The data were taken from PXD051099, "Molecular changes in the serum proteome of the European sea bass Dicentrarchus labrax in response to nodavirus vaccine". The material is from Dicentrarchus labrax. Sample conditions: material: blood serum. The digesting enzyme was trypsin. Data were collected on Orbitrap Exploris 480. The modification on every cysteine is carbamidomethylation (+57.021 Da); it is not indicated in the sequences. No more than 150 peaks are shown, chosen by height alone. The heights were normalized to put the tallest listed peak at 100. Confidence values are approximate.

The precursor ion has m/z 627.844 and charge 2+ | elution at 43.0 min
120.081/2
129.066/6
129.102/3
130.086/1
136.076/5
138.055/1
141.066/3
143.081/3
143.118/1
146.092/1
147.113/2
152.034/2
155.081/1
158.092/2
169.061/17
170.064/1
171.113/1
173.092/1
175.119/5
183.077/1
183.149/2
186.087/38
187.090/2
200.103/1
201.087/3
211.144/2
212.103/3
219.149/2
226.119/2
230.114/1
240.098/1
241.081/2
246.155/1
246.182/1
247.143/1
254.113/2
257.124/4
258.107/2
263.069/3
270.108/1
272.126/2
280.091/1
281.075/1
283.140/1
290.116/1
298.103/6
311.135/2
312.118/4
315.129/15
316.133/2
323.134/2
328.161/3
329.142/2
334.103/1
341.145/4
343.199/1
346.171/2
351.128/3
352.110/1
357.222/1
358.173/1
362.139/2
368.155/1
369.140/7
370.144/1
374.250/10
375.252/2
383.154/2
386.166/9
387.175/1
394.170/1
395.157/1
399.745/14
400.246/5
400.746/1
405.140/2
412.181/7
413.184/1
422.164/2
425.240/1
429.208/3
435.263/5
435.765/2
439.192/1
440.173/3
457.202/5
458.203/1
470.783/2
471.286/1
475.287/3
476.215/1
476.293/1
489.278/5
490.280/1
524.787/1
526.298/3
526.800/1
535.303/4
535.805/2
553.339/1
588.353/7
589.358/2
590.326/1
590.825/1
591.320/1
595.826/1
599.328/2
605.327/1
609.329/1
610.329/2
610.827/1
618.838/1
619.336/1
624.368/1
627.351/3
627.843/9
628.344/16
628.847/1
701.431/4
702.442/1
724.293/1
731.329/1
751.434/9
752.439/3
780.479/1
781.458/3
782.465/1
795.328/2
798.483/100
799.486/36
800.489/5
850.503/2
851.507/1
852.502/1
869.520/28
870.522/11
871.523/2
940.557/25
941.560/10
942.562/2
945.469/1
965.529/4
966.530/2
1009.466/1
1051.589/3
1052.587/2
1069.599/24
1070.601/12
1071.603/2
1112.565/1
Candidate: GQEAAPLVDKAR
How sure: confident
Modified residues: none
Formula: C53H91N17O18
Monoisotopic mass: 1253.6728 Da
Explained intensity: 75%
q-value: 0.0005
From protein: Apolipoprotein A-II (apoa2, A0A8C4DAE6)
Position in protein: 95-106
Taxon: Dicentrarchus labrax
Neutral mass: 1253.673 Da
Specificity: one end was not made by the enzyme
Marked peaks: internal AA at 143.081, a2 at 158.092, b2-17 at 169.061, b2-17 M+1 at 170.064, internal EA-28 at 173.092, y1 at 175.119, internal EA-18 at 183.077, internal PL-28 at 183.149, b2 at 186.087, b2 M+1 at 187.090, internal EA at 201.087, internal PL at 211.144, internal QE-28 at 230.114, internal QE-18 at 240.098, y2 at 246.155, internal EAA-18 at 254.113, internal QE at 258.107, internal EAA at 272.126, b3-17 at 298.103, internal QEA-18 at 311.135, b3 at 315.129, b3 M+1 at 316.133, internal QEA at 329.142, internal VDK at 343.199, y3-17 at 357.222, a4 at 358.173, b4-18 at 368.155, b4-17 at 369.140, b4-17 M+1 at 370.144, y3 at 374.250, y3 M+1 at 375.252, b4 at 386.166, y7^2 at 399.745, y7^2 M+1 at 400.246, y7^2 M+2 at 400.746, internal PLVD at 425.240, a5 at 429.208, y8^2 at 435.263, y8^2 M+1 at 435.765, b5-18 at 439.192, b5-17 at 440.173, b5 at 457.202, b5 M+1 at 458.203, y9^2 at 470.783, y9^2 M+1 at 471.286, y4 at 489.278, y4 M+1 at 490.280, y10-18^2 at 526.298, y10-18^2 M+1 at 526.800, y10^2 at 535.303, y10^2 M+1 at 535.805, y11-18^2 at 590.326, y11-18^2 M+1 at 590.825, y11^2 at 599.328, p-18^2 at 618.838, p-17^2 at 619.336, internal PLVDKA at 624.368, p^2 at 627.843, y6 at 701.431, y7-18 at 780.479, y7-17 at 781.458, y7-17 M+1 at 782.465, y7 at 798.483, y7 M+1 at 799.486, y7 M+2 at 800.489, y8 at 869.520, y8 M+1 at 870.522, y8 M+2 at 871.523, y9 at 940.557, y9 M+1 at 941.560, y9 M+2 at 942.562, y10-18 at 1051.589, y10-18 M+1 at 1052.587, y10 at 1069.599, y10 M+1 at 1070.601, y10 M+2 at 1071.603